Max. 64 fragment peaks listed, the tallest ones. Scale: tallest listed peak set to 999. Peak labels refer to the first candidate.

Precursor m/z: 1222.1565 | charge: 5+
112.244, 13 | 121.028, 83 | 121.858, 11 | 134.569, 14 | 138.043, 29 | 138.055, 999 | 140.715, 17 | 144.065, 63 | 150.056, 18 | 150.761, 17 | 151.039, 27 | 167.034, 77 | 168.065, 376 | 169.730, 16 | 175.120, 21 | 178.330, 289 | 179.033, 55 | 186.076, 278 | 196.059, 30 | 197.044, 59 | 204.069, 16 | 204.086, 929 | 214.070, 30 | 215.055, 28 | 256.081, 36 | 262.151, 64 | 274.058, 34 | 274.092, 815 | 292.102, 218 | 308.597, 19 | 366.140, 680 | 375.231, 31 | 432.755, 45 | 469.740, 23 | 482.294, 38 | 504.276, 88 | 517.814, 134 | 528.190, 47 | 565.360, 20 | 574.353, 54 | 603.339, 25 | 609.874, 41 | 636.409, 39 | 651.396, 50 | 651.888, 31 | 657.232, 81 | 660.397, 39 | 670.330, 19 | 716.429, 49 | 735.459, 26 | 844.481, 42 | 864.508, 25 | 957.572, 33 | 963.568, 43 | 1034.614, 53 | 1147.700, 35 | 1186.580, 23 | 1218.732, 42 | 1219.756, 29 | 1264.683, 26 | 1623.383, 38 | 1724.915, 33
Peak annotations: 138.055 [HexNAc fragment oxonium]; 144.065 [HexNAc fragment oxonium]; 168.065 [HexNAc-2H2O oxonium]; 175.120 [y1]; 186.076 [HexNAc-H2O oxonium]; 204.086 [HexNAc oxonium]; 262.151 [y2]; 274.092 [NeuAc-H2O oxonium]; 292.102 [NeuAc oxonium]; 366.140 [HexHexNAc oxonium]; 375.231 [y3]; 432.755 [b6++]; 482.294 [b7++]; 504.276 [y4]; 517.814 [b8++]; 528.190 [Hex2HexNAc oxonium]; 565.360 [b3]; 574.353 [b9++]; 603.339 [y5]; 609.874 [b10++]; 636.409 [b4]; 651.396 [b11-H2O++]; 657.232 [HexHexNAcNeuAc oxonium]; 660.397 [b11++]; 716.429 [y6]; 735.459 [b5]; 844.481 [y7]; 864.508 [b6]; 957.572 [y8]; 963.568 [b7]; 1034.614 [b8]; 1147.700 [b9]; 1218.732 [b10]; 1264.683 [y11]; 1623.383 [Y0++]; 1724.915 [Y1++]
Sequences that fit:
#1 [TMT6plex]-VVHAVEVALATFNAESN[Glycan:HexNAc5Hex6NeuAc3]GSYLQLVEISR | 0.90
PTMs: a TMT 6/10/11-plex tag on the N-terminus and an N-glycan of composition HexNAc5Hex6NeuAc3 on N17
Chemical formula: C251[13C]4H410N45[15N]O124
Calculated monoisotopic mass: 6105.7295 Da
Precursor mass error: +2.7 ppm
Protein match: Alpha-2-HS-glycoprotein (AHSG, P12763)
Taxon: Bos taurus
Measured neutral mass: 6105.746 Da

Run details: Species sampled: Homo sapiens. Recorded for this sample: material: cultured cells. The protein sample was treated with trypsin for digestion. For these measurements the instrument was Orbitrap Fusion Lumos and fragmentation was done by HCD.